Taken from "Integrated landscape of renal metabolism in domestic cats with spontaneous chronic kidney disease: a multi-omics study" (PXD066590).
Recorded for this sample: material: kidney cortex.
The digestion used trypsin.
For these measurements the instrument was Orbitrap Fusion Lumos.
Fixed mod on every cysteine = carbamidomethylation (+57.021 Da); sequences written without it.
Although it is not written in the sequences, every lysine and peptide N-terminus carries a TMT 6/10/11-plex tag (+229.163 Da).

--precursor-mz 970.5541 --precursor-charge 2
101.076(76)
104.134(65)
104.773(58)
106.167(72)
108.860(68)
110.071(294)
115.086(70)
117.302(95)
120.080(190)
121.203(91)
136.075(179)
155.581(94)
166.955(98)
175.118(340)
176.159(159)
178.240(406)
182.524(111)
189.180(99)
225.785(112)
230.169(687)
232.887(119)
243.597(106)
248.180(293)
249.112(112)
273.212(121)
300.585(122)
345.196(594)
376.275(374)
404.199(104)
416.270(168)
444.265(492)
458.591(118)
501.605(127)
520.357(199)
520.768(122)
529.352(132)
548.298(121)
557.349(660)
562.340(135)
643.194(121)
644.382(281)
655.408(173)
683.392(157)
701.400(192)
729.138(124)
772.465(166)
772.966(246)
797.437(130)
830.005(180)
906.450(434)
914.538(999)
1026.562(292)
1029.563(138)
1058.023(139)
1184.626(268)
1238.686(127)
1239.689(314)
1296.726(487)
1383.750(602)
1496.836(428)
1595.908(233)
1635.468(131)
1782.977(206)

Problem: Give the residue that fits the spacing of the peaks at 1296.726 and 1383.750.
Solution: gap=87.024; residue=serine (S); residue mass=87.032

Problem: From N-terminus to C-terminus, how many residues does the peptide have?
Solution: A total of 17 residues.

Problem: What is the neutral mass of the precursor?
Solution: From (m/z − 1.00728) × 2 we get 1939.094 Da.

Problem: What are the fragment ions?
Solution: 175.118 [y1], 230.169 [whole tag], 345.196 [b1], 416.270 [a2], 444.265 [b2], 557.349 [b3], 644.382 [b4], 683.392 [b5-H2O], 701.400 [b5], 914.538 [y9], 1026.562 [b8], 1029.563 [y10], 1184.626 [b10], 1239.689 [y12], 1296.726 [y13], 1383.750 [y14], 1496.836 [y15]

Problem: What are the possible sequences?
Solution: DVLSGPLDSAVQLAGLR, 0.99